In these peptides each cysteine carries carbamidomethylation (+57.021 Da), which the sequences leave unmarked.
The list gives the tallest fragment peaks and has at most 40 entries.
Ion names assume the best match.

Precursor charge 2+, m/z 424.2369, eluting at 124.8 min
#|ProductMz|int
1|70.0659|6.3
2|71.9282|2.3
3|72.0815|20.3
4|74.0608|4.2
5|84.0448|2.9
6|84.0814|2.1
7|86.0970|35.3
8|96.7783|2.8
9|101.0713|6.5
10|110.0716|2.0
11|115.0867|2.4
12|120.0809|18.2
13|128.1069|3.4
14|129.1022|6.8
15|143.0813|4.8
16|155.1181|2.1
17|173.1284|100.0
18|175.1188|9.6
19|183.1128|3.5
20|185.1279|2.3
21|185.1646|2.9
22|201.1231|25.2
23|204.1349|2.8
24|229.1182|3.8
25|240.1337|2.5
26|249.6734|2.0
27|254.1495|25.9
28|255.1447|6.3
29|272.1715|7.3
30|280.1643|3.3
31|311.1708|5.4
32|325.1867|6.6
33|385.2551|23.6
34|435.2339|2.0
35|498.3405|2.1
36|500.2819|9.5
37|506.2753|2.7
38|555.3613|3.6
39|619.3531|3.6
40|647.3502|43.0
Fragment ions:
175.1188,y(1)
272.1715,y(2)
385.2551,y(3)
500.2819,y(4)
647.3502,y(5)
201.1231,b(2)
255.1447,y(2)-NH3
183.1128,b(2)-H2O
74.0608,a(1)
173.1284,a(2)
229.1182,internal DI
70.0659,Imm-P
72.0815,Imm-V
86.0970,Imm-L/I
120.0809,Imm-F
Proposed peptide: TVFDIPR (99%)
Chemical formula: C39H62N10O11
Intensity explained: 75%

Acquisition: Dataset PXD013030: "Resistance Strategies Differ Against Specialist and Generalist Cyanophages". The sample: organism: Synechococcus; treatment: cyanophage infection. Proteins were proteolysed with trypsin. Measured on Q Exactive (HCD).